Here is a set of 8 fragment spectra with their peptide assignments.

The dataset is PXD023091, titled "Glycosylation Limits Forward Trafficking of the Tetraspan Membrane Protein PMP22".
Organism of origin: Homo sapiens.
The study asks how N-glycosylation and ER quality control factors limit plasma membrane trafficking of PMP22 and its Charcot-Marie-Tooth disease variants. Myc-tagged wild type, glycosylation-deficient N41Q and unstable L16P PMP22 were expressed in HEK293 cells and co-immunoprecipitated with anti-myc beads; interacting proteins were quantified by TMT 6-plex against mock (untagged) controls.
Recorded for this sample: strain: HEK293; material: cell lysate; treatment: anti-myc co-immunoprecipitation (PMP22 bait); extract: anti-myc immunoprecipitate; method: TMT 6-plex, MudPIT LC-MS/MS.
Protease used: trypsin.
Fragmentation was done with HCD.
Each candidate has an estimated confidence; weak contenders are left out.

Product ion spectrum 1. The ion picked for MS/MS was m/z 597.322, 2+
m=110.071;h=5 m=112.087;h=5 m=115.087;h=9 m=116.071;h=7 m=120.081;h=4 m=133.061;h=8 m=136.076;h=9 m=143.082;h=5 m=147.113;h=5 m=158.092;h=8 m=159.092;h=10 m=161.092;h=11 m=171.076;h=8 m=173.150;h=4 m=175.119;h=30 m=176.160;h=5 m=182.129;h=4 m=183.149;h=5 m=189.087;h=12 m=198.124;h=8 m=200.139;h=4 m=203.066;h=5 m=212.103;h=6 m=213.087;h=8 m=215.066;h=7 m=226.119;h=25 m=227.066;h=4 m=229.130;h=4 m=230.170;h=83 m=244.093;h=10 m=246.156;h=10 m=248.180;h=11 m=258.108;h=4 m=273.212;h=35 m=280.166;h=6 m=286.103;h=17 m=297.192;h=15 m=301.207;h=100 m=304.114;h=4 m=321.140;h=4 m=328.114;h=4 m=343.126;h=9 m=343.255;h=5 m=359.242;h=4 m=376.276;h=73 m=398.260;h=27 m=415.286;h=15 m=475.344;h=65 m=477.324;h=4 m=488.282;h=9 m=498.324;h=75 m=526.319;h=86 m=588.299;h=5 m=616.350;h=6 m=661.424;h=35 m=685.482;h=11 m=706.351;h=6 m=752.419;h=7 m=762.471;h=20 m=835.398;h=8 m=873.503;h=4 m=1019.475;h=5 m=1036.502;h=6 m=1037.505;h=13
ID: TSDQTWVK[TMT6plex] (99%)
Backbone bonds with an ion: 6 of 7
Source protein: Cytoplasmic dynein 1 heavy chain 1 (DYNC1H1, Q14204)
Observed mass: 1192.629 Da
Assigned peaks:
376.276  y1+
475.344  y2+
661.424  y3+
762.471  y4+
189.087  b2+
304.114  b3+
873.503  y5-NH3+
171.076  b2-H2O+
286.103  b3-H2O+
161.092  a2+
159.092  imm. W
230.170  cleaved tag

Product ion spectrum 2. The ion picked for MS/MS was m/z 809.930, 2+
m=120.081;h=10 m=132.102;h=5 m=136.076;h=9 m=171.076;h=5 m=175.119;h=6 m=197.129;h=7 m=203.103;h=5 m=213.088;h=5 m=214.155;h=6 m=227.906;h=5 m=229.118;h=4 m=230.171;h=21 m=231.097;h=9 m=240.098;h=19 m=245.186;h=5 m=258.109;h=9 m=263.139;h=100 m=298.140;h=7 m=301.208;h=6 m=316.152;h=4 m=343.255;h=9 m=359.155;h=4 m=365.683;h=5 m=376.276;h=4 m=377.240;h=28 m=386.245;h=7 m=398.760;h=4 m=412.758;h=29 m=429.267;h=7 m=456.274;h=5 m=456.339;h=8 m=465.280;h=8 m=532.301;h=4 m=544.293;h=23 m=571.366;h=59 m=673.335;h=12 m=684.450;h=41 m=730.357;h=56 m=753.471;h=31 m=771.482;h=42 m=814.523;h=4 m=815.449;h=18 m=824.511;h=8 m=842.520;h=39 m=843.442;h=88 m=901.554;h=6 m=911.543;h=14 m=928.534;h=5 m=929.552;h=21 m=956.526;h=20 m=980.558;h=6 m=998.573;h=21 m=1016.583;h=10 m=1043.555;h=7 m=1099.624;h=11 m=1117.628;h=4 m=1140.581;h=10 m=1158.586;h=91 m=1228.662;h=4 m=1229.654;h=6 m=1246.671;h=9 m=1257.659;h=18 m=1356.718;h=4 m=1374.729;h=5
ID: [TMT6plex]-AQDEGLLSDVVPF (99%)
Backbone bonds with an ion: 11 of 12
Source protein: Trifunctional enzyme subunit beta, mitochondrial (HADHB, P55084)
Observed mass: 1617.845 Da
Termini: one end was not made by the enzyme
Assigned peaks:
263.139  y2+
301.208  b1+
429.267  b2+
544.293  b3+
673.335  b4+
730.357  b5+
843.442  b6+
956.526  b7+
1043.555  b8+
1158.586  b9+
1257.659  b10+
1356.718  b11+
1140.581  b9-H2O+
815.449  a6+
928.534  a7+
1229.654  a10+
197.129  int. VP
298.140  int. LSD-H2O
316.152  int. LSD
120.081  imm. F
230.171  cleaved tag

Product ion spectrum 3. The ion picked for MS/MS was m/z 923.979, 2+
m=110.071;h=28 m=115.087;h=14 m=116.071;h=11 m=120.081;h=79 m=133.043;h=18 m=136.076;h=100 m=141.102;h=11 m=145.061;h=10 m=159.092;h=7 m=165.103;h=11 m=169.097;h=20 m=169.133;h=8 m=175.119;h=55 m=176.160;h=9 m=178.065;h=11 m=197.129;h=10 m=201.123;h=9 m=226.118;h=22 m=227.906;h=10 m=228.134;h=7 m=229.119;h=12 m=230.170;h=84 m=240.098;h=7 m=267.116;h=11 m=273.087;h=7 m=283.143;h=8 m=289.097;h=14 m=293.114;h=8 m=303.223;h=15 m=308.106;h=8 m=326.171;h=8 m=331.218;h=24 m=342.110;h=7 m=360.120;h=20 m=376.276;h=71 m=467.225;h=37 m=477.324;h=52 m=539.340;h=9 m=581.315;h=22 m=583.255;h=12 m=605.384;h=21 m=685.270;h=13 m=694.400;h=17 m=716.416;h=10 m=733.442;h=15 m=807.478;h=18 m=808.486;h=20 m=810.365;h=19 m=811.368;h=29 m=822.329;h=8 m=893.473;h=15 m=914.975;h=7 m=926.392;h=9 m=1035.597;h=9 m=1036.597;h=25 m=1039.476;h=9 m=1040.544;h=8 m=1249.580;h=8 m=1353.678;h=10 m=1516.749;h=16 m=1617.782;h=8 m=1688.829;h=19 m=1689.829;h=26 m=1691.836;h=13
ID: [TMT6plex]-TYSLLLDVEDYER as its M+2 isotope (99%)
Backbone bonds with an ion: 7 of 12
Source protein: Protein PAT1 homolog 1 (PATL1, Q86TB9)
Observed mass: 1845.943 Da (M+2 peak)
Assigned peaks:
175.119  y1+
467.225  y3+
810.365  y6+
331.218  b1+
581.315  b3+
694.400  b4+
807.478  b5+
1035.597  b7+
303.223  a1+
136.076  imm. Y
230.170  cleaved tag
808.486  b5+ isotope
811.368  y6+ isotope
1036.597  b7+ isotope

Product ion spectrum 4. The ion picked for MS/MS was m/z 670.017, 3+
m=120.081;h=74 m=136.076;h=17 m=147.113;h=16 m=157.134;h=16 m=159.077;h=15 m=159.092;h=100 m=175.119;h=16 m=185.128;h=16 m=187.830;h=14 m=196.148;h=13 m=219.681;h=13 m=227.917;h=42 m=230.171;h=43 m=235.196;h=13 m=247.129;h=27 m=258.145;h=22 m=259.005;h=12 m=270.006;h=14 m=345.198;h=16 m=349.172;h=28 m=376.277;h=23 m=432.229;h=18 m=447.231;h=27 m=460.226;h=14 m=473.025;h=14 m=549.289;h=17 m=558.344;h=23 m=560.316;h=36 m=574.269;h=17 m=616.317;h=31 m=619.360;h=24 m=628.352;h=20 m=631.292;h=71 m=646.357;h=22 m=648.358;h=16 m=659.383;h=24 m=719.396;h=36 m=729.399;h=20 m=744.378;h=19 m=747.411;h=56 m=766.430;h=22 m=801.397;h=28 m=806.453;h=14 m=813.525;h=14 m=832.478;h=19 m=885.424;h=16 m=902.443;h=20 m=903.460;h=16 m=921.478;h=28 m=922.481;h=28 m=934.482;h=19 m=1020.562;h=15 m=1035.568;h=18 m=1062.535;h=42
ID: [TMT6plex]-DDNGIGTAIDFVLSNAR as its M+1 isotope (99%)
Backbone bonds with an ion: 13 of 16
Source protein: Mitochondrial dynamics protein MIEF1 (MIEF1, Q9NQG6)
Observed mass: 2007.029 Da (M+1 peak)
Assigned peaks:
175.119  y1+
447.231  y4+
560.316  y5+
659.383  y6+
806.453  y7+
921.478  y8+
345.198  b1+
460.226  b2+
574.269  b3+
631.292  b4+
744.378  b5+
801.397  b6+
902.443  b7+
903.460  y8-H2O+
885.424  b7-NH3+
432.229  a2+
120.081  imm. F
230.171  cleaved tag
922.481  y8+ isotope

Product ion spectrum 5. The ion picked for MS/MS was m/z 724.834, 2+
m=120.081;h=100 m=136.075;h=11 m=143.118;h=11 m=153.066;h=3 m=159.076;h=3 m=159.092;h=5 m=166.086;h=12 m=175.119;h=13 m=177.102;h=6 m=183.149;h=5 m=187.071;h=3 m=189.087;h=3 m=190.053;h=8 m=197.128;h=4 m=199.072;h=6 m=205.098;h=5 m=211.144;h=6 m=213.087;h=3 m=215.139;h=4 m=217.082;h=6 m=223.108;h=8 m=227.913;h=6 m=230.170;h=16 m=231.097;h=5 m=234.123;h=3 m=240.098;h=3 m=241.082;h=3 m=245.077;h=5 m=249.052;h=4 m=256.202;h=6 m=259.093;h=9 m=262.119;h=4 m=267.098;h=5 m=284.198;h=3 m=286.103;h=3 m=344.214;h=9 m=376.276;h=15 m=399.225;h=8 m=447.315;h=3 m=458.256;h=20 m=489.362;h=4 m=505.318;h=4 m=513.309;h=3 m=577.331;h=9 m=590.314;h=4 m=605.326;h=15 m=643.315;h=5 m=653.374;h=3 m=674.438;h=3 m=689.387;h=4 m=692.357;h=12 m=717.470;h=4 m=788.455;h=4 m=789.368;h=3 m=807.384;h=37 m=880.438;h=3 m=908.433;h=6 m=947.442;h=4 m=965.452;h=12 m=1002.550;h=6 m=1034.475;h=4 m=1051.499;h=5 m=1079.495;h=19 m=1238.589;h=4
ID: [TMT6plex]-NNFSDTGNFGF (99%)
Backbone bonds with an ion: 10 of 10
Source protein: Large ribosomal subunit protein uL5 (RPL11, P62913)
Observed mass: 1447.653 Da
Termini: one end was not made by the enzyme
Assigned peaks:
166.086  y1+
223.108  y2+
344.214  b1+
458.256  b2+
605.326  b3+
692.357  b4+
807.384  b5+
908.433  b6+
965.452  b7+
1079.495  b8+
205.098  y2-H2O+
789.368  b5-H2O+
947.442  b7-H2O+
577.331  a3+
880.438  a6+
1051.499  a8+
159.076  int. TG
189.087  int. DT-CO
199.072  int. DT-H2O
217.082  int. DT
234.123  int. NF-CO
262.119  int. NF
120.081  imm. F
230.170  cleaved tag

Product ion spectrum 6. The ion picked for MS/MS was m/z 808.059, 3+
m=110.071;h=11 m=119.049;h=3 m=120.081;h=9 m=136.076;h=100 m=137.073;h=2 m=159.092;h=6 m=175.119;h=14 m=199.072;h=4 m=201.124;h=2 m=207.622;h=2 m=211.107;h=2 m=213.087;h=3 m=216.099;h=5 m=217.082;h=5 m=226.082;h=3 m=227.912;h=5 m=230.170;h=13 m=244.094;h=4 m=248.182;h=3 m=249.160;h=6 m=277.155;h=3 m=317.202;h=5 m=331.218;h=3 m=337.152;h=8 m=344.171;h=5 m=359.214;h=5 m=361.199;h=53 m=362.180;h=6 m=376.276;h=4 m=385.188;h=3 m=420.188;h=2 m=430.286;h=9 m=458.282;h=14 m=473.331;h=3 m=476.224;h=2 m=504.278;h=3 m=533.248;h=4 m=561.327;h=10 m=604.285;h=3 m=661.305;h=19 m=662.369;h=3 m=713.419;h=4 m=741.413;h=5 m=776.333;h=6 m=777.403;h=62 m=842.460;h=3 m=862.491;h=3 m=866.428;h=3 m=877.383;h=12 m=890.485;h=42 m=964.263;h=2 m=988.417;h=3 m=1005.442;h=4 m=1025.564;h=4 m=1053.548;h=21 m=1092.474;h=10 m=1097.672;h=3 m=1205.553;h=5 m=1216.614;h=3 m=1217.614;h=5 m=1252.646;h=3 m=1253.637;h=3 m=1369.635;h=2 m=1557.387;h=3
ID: [TMT6plex]-SIMTDLYYLSQTDGAGDWR as its M+1 isotope (99%)
Backbone bonds with an ion: 18 of 18
Source protein: Alpha-(1,6)-fucosyltransferase (FUT8, Q9BYC5)
Observed mass: 2421.155 Da (M+1 peak)
Assigned peaks:
175.119  y1+
361.199  y2+
476.224  y3+
533.248  y4+
604.285  y5+
661.305  y6+
776.333  y7+
877.383  y8+
1005.442  y9+
1092.474  y10+
1205.553  y11+
317.202  b1+
430.286  b2+
561.327  b3+
662.369  b4+
777.403  b5+
890.485  b6+
1053.548  b7+
1216.614  b8+
344.171  y2-NH3+
988.417  y9-NH3+
862.491  a6+
199.072  int. TD-H2O
201.124  int. LS
216.099  int. SQ
217.082  int. TD
244.094  int. DGA
249.160  int. LY-CO
277.155  int. LY
136.076  imm. Y
159.092  imm. W
230.170  cleaved tag
1217.614  b8+ isotope

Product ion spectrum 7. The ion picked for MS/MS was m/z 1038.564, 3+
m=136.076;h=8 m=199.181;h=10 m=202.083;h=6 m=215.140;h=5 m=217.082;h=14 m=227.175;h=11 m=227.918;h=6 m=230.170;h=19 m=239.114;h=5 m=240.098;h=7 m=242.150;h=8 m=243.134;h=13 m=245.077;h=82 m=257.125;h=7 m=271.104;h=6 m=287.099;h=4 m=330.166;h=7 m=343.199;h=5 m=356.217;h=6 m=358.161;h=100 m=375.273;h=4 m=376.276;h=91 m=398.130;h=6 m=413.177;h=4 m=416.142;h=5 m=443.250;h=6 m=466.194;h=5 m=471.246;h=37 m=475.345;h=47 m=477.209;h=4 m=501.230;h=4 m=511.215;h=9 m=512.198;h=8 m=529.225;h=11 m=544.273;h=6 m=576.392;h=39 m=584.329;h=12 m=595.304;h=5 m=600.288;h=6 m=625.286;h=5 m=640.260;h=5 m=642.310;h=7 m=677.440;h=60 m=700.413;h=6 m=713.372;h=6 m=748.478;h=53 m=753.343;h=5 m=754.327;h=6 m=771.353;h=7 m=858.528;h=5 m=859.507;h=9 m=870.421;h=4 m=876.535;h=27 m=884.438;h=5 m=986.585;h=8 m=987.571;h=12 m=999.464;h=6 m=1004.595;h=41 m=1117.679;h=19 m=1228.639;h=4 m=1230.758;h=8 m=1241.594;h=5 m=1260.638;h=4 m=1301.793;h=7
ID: DELILEGNDIELVSNSAALIQQATTVK[TMT6plex] (99%)
Backbone bonds with an ion: 18 of 26
Source protein: Large ribosomal subunit protein uL6 (RPL9, P32969)
Observed mass: 3112.670 Da
Assigned peaks:
376.276  y1+
475.345  y2+
576.392  y3+
677.440  y4+
748.478  y5+
876.535  y6+
1004.595  y7+
1117.679  y8+
1230.758  y9+
1301.793  y10+
245.077  b2+
358.161  b3+
471.246  b4+
584.329  b5+
713.372  b6+
884.438  b8+
999.464  b9+
1241.594  b11+
858.528  y6-H2O+
859.507  y6-NH3+
986.585  y7-H2O+
987.571  y7-NH3+
217.082  a2+
330.166  a3+
443.250  a4+
199.181  int. LI-CO
202.083  int. SN
215.140  int. EL-CO
227.175  int. LI
242.150  int. IQ
243.134  int. EL
257.125  int. QQ
287.099  int. GND
343.199  int. SAAL
356.217  int. ELI
416.142  int. EGND
230.170  cleaved tag

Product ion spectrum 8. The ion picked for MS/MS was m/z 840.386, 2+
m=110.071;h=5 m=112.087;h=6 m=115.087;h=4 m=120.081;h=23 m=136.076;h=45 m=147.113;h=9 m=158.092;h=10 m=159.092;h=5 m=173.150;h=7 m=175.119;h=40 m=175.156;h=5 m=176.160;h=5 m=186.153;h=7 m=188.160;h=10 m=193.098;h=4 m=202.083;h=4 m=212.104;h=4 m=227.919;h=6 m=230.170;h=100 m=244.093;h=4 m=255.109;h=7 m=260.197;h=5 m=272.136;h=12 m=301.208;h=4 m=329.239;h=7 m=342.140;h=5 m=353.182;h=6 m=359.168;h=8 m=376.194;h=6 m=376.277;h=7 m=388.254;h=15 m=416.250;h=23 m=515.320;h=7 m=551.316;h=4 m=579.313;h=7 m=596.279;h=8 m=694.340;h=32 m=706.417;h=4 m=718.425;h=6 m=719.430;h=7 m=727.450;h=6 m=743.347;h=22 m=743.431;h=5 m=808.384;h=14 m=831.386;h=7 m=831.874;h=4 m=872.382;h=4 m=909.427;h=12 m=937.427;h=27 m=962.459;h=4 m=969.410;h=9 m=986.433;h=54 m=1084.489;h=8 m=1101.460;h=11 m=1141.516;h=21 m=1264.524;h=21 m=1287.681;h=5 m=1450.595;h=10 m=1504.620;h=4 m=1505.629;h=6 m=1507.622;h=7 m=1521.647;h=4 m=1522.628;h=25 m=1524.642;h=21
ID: [TMT6plex]-WYDNEFGYSNR (99%)
Backbone bonds with an ion: 9 of 10
Source protein: Glyceraldehyde-3-phosphate dehydrogenase (GAPDH, P04406)
Observed mass: 1678.757 Da
Termini: one end was not made by the enzyme
Assigned peaks:
175.119  y1+
376.194  y3+
596.279  y5+
743.347  y6+
872.382  y7+
986.433  y8+
1101.460  y9+
1264.524  y10+
416.250  b1+
579.313  b2+
694.340  b3+
808.384  b4+
937.427  b5+
1084.489  b6+
1141.516  b7+
158.092  y1-NH3+
272.136  y2-NH3+
359.168  y3-NH3+
969.410  y8-NH3+
388.254  a1+
551.316  a2+
909.427  a5+
831.386  parent-H2O++
831.874  parent-NH3++
202.083  int. SN
244.093  int. NE
112.087  imm. R-NH3
120.081  imm. F
136.076  imm. Y
159.092  imm. W
230.170  cleaved tag